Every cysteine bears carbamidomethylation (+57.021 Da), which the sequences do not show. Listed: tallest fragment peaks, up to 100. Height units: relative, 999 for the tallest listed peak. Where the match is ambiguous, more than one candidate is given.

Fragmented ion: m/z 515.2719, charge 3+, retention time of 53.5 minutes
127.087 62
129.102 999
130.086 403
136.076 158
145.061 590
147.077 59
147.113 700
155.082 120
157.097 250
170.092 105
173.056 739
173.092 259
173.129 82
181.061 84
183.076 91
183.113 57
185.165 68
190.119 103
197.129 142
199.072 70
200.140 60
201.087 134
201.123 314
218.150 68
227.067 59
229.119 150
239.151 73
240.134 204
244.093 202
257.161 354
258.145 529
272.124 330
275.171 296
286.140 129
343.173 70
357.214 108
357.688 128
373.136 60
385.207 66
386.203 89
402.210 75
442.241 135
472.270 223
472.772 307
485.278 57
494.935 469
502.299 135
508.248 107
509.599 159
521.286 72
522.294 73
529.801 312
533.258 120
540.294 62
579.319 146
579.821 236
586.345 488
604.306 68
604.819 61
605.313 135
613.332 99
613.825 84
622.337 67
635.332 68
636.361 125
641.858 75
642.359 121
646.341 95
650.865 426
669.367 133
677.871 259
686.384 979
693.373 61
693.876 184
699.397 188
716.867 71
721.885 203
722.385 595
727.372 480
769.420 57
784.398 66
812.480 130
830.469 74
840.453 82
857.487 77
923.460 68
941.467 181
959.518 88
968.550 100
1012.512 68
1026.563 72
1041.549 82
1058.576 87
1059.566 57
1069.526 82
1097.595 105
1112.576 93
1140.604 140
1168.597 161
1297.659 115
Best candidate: [Carbamyl]-EAEIQRKLEEQK, 0.90
Chemical formula: C64H110N20O24 | Calculated mass: 1542.8002 Da | Intensity explained: 45% | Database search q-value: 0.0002 | Protein's organism: Trichoplusia ni | Residues whose order the peaks leave open: Q5-K7
Peak assignments: y1 147.113 | y2 275.171 | y4 533.258 | y5 646.341 | y8++ 529.801 | y9++ 586.345 | y10++ 650.865 | y11++ 686.384 | b1 173.056 | b2 244.093 | b3 373.136 | b9 1140.604 | b10++ 635.332 | y1-H2O 129.102 | y1-NH3 130.086 | y2-H2O 257.161 | y2-NH3 258.145 | y3-H2O 386.203 | y8-NH3++ 521.286 | y10-H2O++ 641.858 | y10-NH3++ 642.359 | y11-NH3++ 677.871 | a1 145.061 | p-NH3+++ 509.599

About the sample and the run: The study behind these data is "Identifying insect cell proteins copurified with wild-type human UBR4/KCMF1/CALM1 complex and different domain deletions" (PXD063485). The sample was obtained from Trichoplusia ni. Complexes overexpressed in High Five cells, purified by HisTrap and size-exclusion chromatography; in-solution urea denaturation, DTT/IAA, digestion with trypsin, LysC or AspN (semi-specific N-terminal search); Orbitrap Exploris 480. The sample: strain: High Five cells; material: purified recombinant human UBR4/KCMF1/CALM1 complex with copurified insect proteins; extract: HisTrap affinity and size-exclusion purification. Protein cleavage by trypsin. The spectra come from Orbitrap Exploris 480, and fragmentation was by HCD.